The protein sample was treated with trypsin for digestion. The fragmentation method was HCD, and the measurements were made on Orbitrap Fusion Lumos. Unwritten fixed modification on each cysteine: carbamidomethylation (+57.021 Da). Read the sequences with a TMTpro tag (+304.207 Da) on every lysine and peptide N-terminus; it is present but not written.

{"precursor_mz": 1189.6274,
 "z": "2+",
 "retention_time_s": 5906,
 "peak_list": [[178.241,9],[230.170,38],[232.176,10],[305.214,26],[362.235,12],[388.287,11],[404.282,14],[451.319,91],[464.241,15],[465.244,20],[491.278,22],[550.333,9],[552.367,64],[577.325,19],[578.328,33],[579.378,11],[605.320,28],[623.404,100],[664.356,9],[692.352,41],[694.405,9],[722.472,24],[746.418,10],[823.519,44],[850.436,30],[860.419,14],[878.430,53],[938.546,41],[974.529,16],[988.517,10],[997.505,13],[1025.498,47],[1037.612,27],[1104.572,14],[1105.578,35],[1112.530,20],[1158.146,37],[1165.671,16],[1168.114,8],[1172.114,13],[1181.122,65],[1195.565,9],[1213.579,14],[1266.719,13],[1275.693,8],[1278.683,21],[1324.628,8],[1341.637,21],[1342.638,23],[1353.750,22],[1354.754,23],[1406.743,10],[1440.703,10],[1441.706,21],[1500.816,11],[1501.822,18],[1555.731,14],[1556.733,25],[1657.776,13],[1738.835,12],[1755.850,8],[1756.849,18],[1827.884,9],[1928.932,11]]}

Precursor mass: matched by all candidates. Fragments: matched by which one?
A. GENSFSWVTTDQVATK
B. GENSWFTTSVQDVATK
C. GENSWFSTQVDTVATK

C; GENSWFSTQVDTVATK. b and y ions matched in the spectrum: 11 for A, 13 for B and 23 for C.

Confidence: 99%
Matched peaks: tag ion (305.214); b1 (362.235); y1 (451.319); b2 (491.278); y2 (552.367); a3 (577.325); b3 (605.320); y3 (623.404); a4 (664.356); b4 (692.352); y4 (722.472); y5 (823.519); a5 (850.436); b5-H2O (860.419); b5 (878.430); y6 (938.546); a6 (997.505); b6 (1025.498); y7 (1037.612); b7 (1112.530); y8 (1165.671); precursor-NH3^2+ (1181.122); b8-H2O (1195.565); b8 (1213.579); y9 (1266.719); b9 (1341.637); b9 M+1 (1342.638); y10 (1353.750); y10 M+1 (1354.754); b10 (1440.703); y11 (1500.816); y11 M+1 (1501.822); b11 (1555.731); b11 M+1 (1556.733); b13-NH3 (1738.835); b13 (1755.850)